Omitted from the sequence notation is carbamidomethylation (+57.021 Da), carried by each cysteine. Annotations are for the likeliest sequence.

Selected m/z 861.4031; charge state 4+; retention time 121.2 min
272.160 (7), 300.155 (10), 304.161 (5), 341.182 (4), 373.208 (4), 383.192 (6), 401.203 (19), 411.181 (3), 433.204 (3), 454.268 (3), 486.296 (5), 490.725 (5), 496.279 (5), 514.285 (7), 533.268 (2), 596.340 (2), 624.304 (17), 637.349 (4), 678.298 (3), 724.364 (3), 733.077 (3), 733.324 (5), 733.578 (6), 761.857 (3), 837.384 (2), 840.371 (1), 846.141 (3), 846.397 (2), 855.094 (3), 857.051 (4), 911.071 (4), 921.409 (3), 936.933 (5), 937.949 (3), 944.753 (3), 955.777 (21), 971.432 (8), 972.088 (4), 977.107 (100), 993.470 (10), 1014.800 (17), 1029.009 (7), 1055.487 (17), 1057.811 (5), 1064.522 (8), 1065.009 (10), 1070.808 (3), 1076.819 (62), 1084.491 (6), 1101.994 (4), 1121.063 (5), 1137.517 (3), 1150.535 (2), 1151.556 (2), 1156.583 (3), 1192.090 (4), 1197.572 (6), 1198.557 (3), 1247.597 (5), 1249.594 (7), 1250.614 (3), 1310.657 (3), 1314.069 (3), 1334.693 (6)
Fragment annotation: y2 +ER at 304.161, y3 +E at 433.204, y7++ at 490.725, y10++ +LM(ox)D at 678.298, y22+++ at 911.071, y23+++ +T at 944.753, y24+++ +P at 977.107, y25+++ +I at 1014.800, y26+++ +E at 1057.811, y27+++ +G at 1076.819, b3 +TLG at 272.160, b4 +E at 401.203, b5 +I at 514.285, b4-H2O at 383.192, b5-H2O at 496.279, a4 at 373.208, a5 at 486.296, int LGE at 300.155
Proposed peptide: TLGEIPTYGLAGNREEQEELM(ox)DFERDEER (confidence 90%)
Molecular formula: C144H224N40O56S
Precursor error: +5.9 ppm
Intensity explained: 54%
Cleavages seen: 10 of 28
Protein's organism: Homo sapiens
Measured neutral mass: 3441.583 Da
Order taken from the database: T1-L2, Y8-E19, L20-D22, F23-D26, E28-R29

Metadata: The sample was taken from Homo sapiens. Enzyme used for proteolysis: trypsin. Fragmentation method: HCD.